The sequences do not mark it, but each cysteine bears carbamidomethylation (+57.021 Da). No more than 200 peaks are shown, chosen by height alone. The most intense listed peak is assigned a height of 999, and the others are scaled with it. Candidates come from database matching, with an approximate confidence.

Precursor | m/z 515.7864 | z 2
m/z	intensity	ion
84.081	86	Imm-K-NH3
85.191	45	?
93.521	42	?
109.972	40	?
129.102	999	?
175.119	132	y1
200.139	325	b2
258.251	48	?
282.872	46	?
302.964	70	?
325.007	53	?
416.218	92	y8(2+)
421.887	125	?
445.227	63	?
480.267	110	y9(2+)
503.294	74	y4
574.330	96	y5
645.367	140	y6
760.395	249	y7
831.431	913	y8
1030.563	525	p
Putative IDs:
1. AKADAAEAKR	0.99
Modifications: none
Chemical formula: C42H75N15O15
Mass error: +1.5 ppm
Matched intensity: 64%
Cleavages seen: 7 of 9
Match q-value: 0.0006
Taxon: Flavobacterium johnsoniae
Stretches of unproven order: E7-K9

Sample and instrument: Taxon: Flavobacterium johnsoniae. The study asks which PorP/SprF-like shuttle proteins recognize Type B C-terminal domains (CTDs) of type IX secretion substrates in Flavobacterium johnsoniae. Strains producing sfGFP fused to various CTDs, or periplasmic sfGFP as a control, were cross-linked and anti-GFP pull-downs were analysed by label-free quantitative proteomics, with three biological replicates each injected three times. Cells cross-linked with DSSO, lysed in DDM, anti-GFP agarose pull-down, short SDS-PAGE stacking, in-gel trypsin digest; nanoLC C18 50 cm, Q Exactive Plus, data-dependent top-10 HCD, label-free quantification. Sample conditions: strain: CJ1827 (streptomycin-resistant derivative of ATCC 17061); material: cell lysate; medium: Casitone Yeast Extract (CYE); extract: anti-GFP co-immunoprecipitation after DSSO cross-linking. Proteolytic enzyme: trypsin. The measurements were made on Q Exactive Plus. Processing: isotope clusters collapsed and converted to charge 1; other peaks left as measured.